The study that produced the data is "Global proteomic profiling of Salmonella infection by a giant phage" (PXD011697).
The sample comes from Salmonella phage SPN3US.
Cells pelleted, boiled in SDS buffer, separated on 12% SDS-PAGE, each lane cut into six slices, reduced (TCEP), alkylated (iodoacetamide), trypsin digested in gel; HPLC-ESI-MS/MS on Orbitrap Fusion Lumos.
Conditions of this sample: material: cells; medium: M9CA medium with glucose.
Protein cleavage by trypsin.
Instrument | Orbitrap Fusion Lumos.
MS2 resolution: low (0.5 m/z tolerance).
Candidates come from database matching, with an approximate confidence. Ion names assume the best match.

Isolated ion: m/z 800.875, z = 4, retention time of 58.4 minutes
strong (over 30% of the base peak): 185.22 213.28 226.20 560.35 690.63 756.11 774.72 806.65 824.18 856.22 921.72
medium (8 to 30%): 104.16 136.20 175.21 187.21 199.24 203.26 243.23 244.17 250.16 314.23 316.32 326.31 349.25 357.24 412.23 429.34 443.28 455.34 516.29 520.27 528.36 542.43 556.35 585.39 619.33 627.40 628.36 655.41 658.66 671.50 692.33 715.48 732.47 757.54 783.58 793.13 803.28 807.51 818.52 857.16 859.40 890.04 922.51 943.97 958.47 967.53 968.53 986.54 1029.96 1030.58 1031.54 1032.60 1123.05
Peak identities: 175.21 is y1 +R, 692.33 is y6, 1031.54 is y9 +PNK, 516.29 is y9^2+, 690.63 is y12^2+ +PNH, 756.11 is y13^2+ +M, 806.65 is y14^2+ +T, 856.22 is y15^2+ +V, 921.72 is y16^2+ +M, 824.18 is y22^3+, 213.28 is b2 +LV, 326.31 is b3 +I, 455.34 is b4 +E, 732.47 is b6 +NY, 185.22 is a2, 1029.96 is y27^3+ or y18^2+, 104.16 is imm(M), 136.20 is imm(Y), 1032.60 is y9 iso1
Proposed peptide: LVIENYPQGESEMVTMPNHPNKPEM(ox)GSR
Probability: 0.90
Not ruled out: none
Explained intensity: 48% | Backbone bonds with an ion: 12 of 27 | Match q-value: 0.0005 | Order not fixed by the main ion series: L1-V2, N5-Y6, P7-E12, P17-H19, P20-K22, P23-S27